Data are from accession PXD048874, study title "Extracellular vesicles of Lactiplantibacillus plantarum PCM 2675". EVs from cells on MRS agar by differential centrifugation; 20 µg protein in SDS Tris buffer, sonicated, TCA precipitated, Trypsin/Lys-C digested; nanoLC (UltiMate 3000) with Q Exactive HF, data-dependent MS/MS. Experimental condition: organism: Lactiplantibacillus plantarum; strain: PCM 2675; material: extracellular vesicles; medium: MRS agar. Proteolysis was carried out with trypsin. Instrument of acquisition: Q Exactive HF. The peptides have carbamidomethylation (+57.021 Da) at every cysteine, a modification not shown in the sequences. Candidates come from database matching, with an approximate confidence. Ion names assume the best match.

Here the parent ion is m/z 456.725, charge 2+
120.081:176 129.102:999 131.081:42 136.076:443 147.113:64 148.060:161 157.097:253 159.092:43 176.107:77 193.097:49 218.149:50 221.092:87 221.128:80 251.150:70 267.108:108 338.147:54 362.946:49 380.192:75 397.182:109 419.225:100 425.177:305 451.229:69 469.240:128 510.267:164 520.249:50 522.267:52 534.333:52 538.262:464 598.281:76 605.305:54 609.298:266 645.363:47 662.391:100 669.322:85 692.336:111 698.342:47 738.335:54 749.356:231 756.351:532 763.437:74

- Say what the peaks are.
  148.060 [y1] | 469.240 [y4] | 598.281 [y5] | 669.322 [y6] | 756.351 [y7] | 157.097 [b2] | 451.229 [y4-H2O] | 738.335 [y7-H2O] | 129.102 [a2] | 338.147 [AEH internal] | 380.192 [EHL internal] | 425.177 [SAEH internal]

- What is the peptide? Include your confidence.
  GVSAEHLAE [near certain, 99%]

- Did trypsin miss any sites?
  No.

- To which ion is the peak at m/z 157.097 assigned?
  m/z: 157.097 | Ion: b2 | Description: the first 2 residues (GV), charge 1+

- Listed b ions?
  b2.

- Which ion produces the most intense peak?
  m/z 129.102, ion a2, the first 2 residues (GV), charge 1+, minus CO.